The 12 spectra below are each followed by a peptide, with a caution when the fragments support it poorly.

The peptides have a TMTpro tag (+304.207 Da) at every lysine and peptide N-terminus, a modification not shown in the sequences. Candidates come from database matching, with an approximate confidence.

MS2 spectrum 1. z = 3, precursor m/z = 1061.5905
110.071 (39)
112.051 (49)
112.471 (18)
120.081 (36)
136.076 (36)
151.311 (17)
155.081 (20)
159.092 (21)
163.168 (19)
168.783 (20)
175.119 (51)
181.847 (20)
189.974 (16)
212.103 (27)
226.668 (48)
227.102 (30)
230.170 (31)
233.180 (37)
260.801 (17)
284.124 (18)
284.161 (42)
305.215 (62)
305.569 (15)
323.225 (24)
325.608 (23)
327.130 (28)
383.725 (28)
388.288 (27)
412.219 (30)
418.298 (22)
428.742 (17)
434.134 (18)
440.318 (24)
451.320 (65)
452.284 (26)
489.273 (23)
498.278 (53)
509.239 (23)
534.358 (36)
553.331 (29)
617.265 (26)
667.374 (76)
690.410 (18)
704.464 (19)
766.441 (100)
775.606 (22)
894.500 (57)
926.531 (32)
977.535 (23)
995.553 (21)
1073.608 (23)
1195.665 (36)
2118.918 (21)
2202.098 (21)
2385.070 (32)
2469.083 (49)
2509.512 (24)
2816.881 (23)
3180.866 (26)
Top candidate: FTGGVQTVTLIPGDGIGPEISAAVM[Oxidation]K
Match confidence: probable
Modified residues: oxidation on M25
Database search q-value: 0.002
Species: Homo sapiens
Order not shown by the fragments: V8-T9, L10-I20, S21-M25
Marked peaks: 120.081 imm F, 284.124 internal GPE, 305.215 whole tag, 327.130 internal PGDG, 451.320 y1, 452.284 b1, 534.358 y2-CH4SO, 553.331 b2, 667.374 b4, 704.464 y4-CH4SO, 766.441 b5, 894.500 b6, 926.531 y6, 977.535 b7-H2O, 995.553 b7, 1195.665 b9

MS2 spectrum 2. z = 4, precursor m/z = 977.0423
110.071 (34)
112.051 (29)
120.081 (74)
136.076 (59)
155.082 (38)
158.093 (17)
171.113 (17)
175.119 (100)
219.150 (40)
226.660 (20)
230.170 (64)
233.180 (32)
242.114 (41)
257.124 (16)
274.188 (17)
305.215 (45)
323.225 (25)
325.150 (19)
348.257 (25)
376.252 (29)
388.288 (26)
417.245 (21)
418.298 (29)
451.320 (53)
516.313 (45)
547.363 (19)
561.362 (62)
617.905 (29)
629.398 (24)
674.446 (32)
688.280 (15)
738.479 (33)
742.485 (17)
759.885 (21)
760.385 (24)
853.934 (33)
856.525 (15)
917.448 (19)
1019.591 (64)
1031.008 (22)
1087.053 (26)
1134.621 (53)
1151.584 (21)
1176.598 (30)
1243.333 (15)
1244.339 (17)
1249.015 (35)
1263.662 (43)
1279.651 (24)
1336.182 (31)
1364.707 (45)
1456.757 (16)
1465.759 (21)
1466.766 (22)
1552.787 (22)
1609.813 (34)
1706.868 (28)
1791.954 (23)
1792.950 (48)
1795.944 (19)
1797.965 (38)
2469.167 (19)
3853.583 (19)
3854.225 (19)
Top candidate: AAKLEILQQQLQVANEARDSAQTSVTQAQR selected as M+1
Match confidence: possible
Close rivals: AAKLEILQQQLQVAN[Deamidated]EARDSAQTSVTQAQR, unlikely; AAKLEILQQQ[Deamidated]LQVANEARDSAQTSVTQAQR, unlikely
Species: Homo sapiens
Marked peaks (top candidate): 158.093 y1-NH3, 175.119 y1, 305.215 whole tag, 348.257 a1, 376.252 b1, 561.362 b5 2+, 617.905 b6 2+, 674.446 b7 2+, 738.479 b8 2+, 759.885 y14 2+, 760.385 y14 2+ M+1, 1087.053 y20 2+, 1176.598 y11, 1456.757 y26 2+

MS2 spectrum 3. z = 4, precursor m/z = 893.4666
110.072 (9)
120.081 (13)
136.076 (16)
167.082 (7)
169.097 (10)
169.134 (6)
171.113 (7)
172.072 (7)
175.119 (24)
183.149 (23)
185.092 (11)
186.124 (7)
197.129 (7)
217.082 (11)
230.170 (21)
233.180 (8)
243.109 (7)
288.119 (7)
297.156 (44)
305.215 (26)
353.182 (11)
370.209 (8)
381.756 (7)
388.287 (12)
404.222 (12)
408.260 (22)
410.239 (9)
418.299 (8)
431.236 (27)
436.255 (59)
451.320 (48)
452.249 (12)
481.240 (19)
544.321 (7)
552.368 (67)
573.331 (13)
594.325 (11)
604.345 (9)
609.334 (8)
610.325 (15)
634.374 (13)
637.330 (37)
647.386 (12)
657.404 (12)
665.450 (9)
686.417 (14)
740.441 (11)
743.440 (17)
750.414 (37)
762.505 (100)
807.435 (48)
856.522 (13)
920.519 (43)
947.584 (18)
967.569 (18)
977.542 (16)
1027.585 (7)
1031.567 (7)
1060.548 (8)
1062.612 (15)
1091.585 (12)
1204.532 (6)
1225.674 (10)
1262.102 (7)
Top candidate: unassigned

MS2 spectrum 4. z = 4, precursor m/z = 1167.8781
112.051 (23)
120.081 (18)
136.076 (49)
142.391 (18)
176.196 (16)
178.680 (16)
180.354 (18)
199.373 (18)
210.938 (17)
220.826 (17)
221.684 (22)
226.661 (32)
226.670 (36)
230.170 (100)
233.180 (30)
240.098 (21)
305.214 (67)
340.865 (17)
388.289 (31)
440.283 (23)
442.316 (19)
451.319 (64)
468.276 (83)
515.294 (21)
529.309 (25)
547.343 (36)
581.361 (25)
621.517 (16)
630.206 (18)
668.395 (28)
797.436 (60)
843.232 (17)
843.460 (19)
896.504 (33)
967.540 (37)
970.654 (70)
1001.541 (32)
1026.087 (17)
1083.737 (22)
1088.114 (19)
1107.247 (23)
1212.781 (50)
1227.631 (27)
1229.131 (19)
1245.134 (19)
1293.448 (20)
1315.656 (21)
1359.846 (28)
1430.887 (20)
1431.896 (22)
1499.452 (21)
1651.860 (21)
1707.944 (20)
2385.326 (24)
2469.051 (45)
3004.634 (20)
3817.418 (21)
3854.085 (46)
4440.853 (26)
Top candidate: YLSEVASGDNKQTTVSNSQQAYQEAFEISKK selected as M+1
Match confidence: likely
Close rivals: YLSEVASGDNKQTTVSN[Deamidated]SQQAYQEAFEISKK, unlikely
Marked peaks (top candidate): 120.081 imm F, 136.076 imm Y, 305.214 whole tag, 440.283 a1, 442.316 y2 2+, 451.319 y1, 468.276 b1, 581.361 b2, 668.395 b3, 797.436 b4, 896.504 b5, 967.540 b6, 970.654 y3, 1001.541 b13 2+, 1083.737 y4, 1212.781 y5, 1359.846 y6, 1430.887 y7, 1431.896 y7 M+1

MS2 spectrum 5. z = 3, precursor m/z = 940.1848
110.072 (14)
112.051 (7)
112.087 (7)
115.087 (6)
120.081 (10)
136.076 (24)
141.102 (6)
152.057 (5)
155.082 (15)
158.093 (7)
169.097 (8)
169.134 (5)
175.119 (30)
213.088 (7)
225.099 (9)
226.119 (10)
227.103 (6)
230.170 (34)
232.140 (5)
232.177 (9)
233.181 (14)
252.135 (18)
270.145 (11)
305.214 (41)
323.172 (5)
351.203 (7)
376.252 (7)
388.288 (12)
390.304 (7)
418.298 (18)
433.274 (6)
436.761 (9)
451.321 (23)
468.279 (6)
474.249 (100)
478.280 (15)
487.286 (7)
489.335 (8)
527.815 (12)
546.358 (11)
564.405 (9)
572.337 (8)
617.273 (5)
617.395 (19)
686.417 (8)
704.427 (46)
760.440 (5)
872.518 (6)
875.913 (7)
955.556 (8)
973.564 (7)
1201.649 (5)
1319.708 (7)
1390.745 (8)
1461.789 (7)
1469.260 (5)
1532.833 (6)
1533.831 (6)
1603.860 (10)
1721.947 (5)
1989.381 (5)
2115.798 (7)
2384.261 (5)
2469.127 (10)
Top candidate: LAGASPATVAAAAAAGSGPKDPMAR selected as M+1
Match confidence: confident
Modified residues: only the fixed ones
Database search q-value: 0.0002
Species: Homo sapiens
Order not shown by the fragments: P6-A7, V9-A11, G16-D21, P22-A24
Marked peaks: 112.087 imm R-NH3, 141.102 internal PA-CO, 155.082 internal GP, 158.093 y1-NH3, 169.097 internal PA, 175.119 y1, 213.088 internal DP, 252.135 internal PAT-H2O, 270.145 internal PAT, 305.214 whole tag, 390.304 a1, 418.298 b1, 474.249 y4, 489.335 b2, 546.358 b3, 617.395 b4, 686.417 b5-H2O, 704.427 b5, 872.518 b7, 955.556 b8-H2O, 973.564 b8, 1319.708 y10, 1390.745 y11, 1461.789 y12, 1532.833 y13, 1533.831 y13 M+1, 1603.860 y14

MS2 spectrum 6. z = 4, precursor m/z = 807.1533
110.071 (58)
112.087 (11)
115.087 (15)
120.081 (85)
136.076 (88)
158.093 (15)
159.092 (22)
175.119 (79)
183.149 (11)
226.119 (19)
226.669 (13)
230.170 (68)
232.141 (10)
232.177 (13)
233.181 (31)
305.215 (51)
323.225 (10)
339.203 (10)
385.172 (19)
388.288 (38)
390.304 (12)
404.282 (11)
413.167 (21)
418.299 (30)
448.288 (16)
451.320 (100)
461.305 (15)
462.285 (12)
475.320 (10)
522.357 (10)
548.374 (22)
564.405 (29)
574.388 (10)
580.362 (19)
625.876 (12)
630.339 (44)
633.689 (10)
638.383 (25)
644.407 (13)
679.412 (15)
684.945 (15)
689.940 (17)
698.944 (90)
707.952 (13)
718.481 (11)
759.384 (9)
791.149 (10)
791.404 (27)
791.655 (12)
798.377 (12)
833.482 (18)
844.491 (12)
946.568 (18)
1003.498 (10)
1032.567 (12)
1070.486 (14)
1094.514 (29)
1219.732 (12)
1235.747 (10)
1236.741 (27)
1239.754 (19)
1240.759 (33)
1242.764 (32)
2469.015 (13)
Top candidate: RVTYVVLDEADRM[Oxidation]FDMGFEPQVMR selected as M+1
Match confidence: probable
Modified residues: oxidation on M13
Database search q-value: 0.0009
Species: Homo sapiens
Order not shown by the fragments: R1-V5, V6-D8, E9-D15, M16-F18, P20-M23
Marked peaks: 112.087 imm R-NH3, 120.081 imm F, 136.076 imm Y, 158.093 y1-NH3, 175.119 y1, 305.215 whole tag, 462.285 b5 2+, 625.876 b8 2+, 630.339 y5, 644.407 b3-NH3, 759.384 y6, 1094.514 y9

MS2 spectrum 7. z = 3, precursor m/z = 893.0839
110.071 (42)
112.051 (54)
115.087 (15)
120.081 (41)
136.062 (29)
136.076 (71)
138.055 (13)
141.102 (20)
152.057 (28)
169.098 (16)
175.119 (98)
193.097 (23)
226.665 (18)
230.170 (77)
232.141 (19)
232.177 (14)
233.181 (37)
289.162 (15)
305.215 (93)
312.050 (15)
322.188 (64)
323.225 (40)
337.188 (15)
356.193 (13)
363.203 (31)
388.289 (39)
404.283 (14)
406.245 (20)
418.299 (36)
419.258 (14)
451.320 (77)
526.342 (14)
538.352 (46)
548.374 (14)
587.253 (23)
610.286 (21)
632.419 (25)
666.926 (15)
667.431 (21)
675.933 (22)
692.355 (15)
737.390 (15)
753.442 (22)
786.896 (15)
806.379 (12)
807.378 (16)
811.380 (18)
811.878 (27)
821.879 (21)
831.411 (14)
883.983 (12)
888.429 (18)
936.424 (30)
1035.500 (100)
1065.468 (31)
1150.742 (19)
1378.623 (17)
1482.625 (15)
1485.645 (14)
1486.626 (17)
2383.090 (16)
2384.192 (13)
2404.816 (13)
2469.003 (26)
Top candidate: GGNFGFGDSRGGGGN[Deamidated]FGPGPGSNFR
Match confidence: probable
Modified residues: deamidation on N15
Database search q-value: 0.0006
Species: Homo sapiens
Order not shown by the fragments: G1-G2, N3-G5, F6-D8, S9-R10, G11-N15, P18-N23
Marked peaks: 120.081 imm F, 175.119 y1, 305.215 whole tag, 322.188 y2, 419.258 b2, 737.390 b5, 811.380 y17 2+, 811.878 y17 2+ M+1, 821.879 b15 2+, 831.411 y8, 888.429 y9, 1035.500 y10, 1378.623 y15

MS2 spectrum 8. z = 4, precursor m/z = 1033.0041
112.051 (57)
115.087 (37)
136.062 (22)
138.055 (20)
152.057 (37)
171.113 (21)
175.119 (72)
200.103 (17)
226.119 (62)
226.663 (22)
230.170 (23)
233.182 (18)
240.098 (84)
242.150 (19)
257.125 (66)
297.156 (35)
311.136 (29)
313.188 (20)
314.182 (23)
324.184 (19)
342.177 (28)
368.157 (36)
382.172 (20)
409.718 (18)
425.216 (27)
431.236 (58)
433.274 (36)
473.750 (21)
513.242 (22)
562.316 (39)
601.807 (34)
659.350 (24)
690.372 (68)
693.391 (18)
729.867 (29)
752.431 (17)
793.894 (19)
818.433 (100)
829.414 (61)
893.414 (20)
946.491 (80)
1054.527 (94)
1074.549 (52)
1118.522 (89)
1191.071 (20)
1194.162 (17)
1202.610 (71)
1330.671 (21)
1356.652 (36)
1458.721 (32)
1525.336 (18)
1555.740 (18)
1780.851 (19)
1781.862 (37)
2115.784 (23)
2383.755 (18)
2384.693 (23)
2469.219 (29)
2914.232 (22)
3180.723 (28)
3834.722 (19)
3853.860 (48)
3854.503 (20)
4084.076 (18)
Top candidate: QEQQQQQQQQAAAVAAAATPQAQSSQPQSM[Oxidation]LDQQR selected as M+1
Match confidence: likely
Close rivals: QEQQQQQQQQAAAVAAAATPQAQSSQ[Deamidated]PQSM[Oxidation]LDQQR, unlikely; QEQQQQQQQQAAAVAAAATPQAQ[Deamidated]SSQPQSM[Oxidation]LDQQR, unlikely; QEQQQQQQQQAAAVAAAATPQ[Deamidated]AQSSQPQSM[Oxidation]LDQQR, unlikely
Species: Homo sapiens
Marked peaks (top candidate): 175.119 y1, 242.150 internal AAV, 297.156 internal PQA, 313.188 internal AAAV, 342.177 internal QAAA, 425.216 internal PQAQ, 431.236 y3, 433.274 b1, 513.242 internal QQQQ, 562.316 b2, 659.350 y5, 690.372 b3, 818.433 b4, 829.414 y7-CH4SO, 893.414 y7, 946.491 b5, 1054.527 y9-CH4SO, 1074.549 b6, 1118.522 y9, 1202.610 b7, 1330.671 b8, 1356.652 y12-CH4SO, 1458.721 b9, 1555.740 y14-CH4SO, 1780.851 y16-CH4SO, 1781.862 y16-CH4SO M+1

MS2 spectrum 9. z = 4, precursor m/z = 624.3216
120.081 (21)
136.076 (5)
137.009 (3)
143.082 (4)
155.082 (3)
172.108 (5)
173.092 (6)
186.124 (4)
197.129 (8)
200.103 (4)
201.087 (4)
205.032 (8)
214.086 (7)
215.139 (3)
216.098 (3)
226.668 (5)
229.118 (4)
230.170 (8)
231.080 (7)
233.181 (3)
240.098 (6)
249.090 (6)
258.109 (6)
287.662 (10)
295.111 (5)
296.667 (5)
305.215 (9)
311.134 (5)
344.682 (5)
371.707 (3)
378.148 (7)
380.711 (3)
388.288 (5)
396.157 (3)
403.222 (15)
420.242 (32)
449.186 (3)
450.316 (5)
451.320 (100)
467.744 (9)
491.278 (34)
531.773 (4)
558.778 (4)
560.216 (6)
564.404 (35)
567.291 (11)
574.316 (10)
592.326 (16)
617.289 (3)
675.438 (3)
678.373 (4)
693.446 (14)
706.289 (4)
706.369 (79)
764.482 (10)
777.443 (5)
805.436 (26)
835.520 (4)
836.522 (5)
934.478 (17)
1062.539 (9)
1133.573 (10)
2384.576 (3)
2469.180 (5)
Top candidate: N[Deamidated]ATNVEQAFM[Oxidation]TMAAEIK
Match confidence: possible
Close rivals: N[Deamidated]ATNVEQAFMTM[Oxidation]AAEIK, possible
Marked peaks (top candidate): 120.081 imm F, 143.082 internal AA, 155.082 internal AT-H2O, 172.108 internal QA-CO, 173.092 internal AT, 200.103 internal QA, 201.087 internal AE, 216.098 internal TN, 229.118 internal VE, 231.080 internal M[Oxidation]T-H2O, 240.098 internal EQ-H2O, 249.090 internal M[Oxidation]T, 258.109 internal EQ, 295.111 internal FM[Oxidation], 305.215 whole tag, 378.148 internal FM[Oxidation]T-H2O, 396.157 internal FM[Oxidation]T, 420.242 b1, 451.320 y1, 491.278 b2, 564.404 y2, 574.316 b3-H2O, 592.326 b3, 675.438 y3-H2O, 678.373 a4, 693.446 y3, 706.369 b4, 764.482 y4, 777.443 a5, 805.436 b5, 835.520 y5, 934.478 b6, 1062.539 b7, 1133.573 b8

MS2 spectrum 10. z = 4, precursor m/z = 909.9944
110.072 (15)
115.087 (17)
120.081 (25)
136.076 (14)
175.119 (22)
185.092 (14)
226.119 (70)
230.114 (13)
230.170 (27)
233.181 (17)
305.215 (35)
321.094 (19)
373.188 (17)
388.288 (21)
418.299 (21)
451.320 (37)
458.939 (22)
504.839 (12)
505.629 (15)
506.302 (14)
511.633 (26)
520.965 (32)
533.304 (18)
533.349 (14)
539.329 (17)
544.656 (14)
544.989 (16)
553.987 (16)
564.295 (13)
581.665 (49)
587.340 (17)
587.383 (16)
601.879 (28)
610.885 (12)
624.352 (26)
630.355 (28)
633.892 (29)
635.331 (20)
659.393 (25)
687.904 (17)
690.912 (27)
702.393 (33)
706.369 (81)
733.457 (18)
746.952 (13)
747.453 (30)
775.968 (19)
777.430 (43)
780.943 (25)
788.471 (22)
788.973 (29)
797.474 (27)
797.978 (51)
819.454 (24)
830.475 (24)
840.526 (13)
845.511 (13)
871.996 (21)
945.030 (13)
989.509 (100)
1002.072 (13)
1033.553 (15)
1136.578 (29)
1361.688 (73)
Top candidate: GTLKGHN[Deamidated]GWVTQIATTPQFPDMILSASR selected as M+1
Match confidence: probable
Modified residues: deamidation on N7
Species: Homo sapiens
Order not shown by the fragments: G1-K4, T11-Q12, I13-T16, P17-Q18, P20-D21, M22-I23, L24-S27
Marked peaks: 110.072 imm H, 120.081 imm F, 175.119 y1, 305.215 whole tag, 373.188 internal PQF, 458.939 b8 3+, 504.839 b4 2+, 520.965 b9 3+, 533.304 y5, 533.349 b5 2+, 553.987 b10 3+, 601.879 b6 2+, 630.355 b12 3+, 659.393 b7 2+, 687.904 b8 2+, 777.430 y7, 780.943 b9 2+, 830.475 b10 2+, 871.996 b11-H2O 2+, 945.030 b12 2+, 989.509 y9, 1136.578 y10, 1361.688 y12

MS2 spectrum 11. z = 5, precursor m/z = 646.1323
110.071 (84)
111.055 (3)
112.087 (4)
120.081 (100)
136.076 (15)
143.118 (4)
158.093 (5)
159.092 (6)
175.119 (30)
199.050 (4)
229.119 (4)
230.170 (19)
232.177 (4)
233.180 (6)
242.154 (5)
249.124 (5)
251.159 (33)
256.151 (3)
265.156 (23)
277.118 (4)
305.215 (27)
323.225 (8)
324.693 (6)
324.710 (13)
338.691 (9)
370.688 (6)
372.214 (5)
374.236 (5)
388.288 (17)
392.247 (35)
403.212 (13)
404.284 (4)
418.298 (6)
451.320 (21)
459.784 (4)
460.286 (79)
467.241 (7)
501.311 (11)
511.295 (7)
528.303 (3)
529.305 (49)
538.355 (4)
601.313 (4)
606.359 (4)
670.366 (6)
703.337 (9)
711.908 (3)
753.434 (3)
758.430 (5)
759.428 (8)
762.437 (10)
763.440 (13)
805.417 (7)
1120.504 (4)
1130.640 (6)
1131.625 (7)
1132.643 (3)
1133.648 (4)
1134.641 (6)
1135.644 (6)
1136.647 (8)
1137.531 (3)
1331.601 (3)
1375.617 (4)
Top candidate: SHFEQWGTLTDCVVM[Oxidation]RD[Dehydrated]PNTKR
Match confidence: unlikely
Marked peaks: 110.071 imm H, 112.087 imm R-NH3, 120.081 imm F, 158.093 y1-NH3, 159.092 imm W, 175.119 y1, 249.124 internal FE-CO, 256.151 b2-H2O 2+, 265.156 b2 2+, 277.118 internal FE, 305.215 whole tag, 338.691 b3 2+, 392.247 b1, 403.212 b4 2+, 460.286 y5 2+, 467.241 b5 2+, 501.311 a2, 511.295 b2-H2O, 529.305 b2, 759.428 y10 2+, 805.417 b4

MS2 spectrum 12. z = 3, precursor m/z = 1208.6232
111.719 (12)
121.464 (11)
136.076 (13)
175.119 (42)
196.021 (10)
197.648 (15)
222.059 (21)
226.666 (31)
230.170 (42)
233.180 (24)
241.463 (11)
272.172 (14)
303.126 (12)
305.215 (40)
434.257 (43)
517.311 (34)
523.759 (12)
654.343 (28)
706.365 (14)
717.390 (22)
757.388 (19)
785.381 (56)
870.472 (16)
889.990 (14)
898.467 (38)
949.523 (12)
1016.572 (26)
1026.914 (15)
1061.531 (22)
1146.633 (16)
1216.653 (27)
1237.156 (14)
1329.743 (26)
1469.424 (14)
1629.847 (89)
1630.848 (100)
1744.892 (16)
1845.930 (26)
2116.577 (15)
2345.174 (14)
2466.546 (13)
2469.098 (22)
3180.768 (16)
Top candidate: EYGMIYLGKDTN[Deamidated]GENIAESLVAEGLATR
Match confidence: probable
Modified residues: deamidation on N12
Species: Homo sapiens
Order not shown by the fragments: Y2-G3, L7-D10, T11-N12, G13-N15, A17-E18, S19-V21, A22-E23, G24-T27
Marked peaks: 136.076 imm Y, 175.119 y1, 305.215 whole tag, 434.257 b1, 517.311 y5, 654.343 b3, 717.390 y7, 757.388 a4, 785.381 b4, 870.472 a5, 889.990 b10 2+, 898.467 b5, 1016.572 y10, 1061.531 b6, 1216.653 y12, 1329.743 y13, 1629.847 y16, 1630.848 y16 M+1, 1845.930 y18

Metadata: Species of origin: Homo sapiens. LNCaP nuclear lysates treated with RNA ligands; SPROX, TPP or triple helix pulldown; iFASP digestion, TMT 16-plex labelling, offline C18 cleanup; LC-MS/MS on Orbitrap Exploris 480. Sample details: strain: LNCaP; material: nuclear lysate. Enzyme: trypsin. Setup: Orbitrap Exploris 480, HCD.